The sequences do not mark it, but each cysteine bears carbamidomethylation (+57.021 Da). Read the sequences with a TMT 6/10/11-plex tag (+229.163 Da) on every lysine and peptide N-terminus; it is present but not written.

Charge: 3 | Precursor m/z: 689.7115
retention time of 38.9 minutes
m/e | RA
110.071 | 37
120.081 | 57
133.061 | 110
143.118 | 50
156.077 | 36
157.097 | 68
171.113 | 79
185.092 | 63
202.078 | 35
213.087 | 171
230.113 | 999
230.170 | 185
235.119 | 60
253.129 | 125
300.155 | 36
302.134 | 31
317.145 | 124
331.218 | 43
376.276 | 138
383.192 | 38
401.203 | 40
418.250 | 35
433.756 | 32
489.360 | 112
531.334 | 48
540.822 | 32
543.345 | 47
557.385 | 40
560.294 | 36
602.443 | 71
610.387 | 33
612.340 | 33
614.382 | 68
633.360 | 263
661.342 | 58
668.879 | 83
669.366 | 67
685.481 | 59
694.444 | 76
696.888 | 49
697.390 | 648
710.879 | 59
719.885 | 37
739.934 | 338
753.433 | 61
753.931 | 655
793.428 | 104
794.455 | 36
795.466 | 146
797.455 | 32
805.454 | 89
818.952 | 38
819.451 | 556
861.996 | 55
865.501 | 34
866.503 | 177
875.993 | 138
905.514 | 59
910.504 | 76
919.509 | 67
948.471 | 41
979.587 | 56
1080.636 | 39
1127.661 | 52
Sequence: TSIFDKDAGIMLSPN
Probability: 99%
Elemental formula: C86[13C]8H153N19[15N]2O28S; Calculated mass: 2066.1124 Da; Precursor mass error: +0.1 ppm; Explained intensity: 63%; Backbone bonds with an ion: 12 of 14; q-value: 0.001; Cleavage: one end was not made by the enzyme
Matched peaks: 120.081 = imm F, 133.061 = y1, 143.118 = int GI-28, 157.097 = int SP-28, 171.113 = int GI, 185.092 = int SP, 213.087 = y2-17, 230.113 = y2, 230.170 = tag ion, 317.145 = y3, 331.218 = b1, 418.250 = b2, 531.334 = b3, 633.360 = b7^2, 668.879 = b8^2, 697.390 = b9^2, 753.931 = b10^2, 793.428 = b5, 819.451 = b11^2, 875.993 = b12^2, 910.504 = b13-18^2, 919.509 = b13^2

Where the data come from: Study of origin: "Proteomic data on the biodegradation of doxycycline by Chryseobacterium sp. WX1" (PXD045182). The specimen is from Chryseobacterium sp. P567. Enzymatic digestion was performed using trypsin. Peptides were fragmented with HCD and the spectra were recorded on Orbitrap Exploris 480.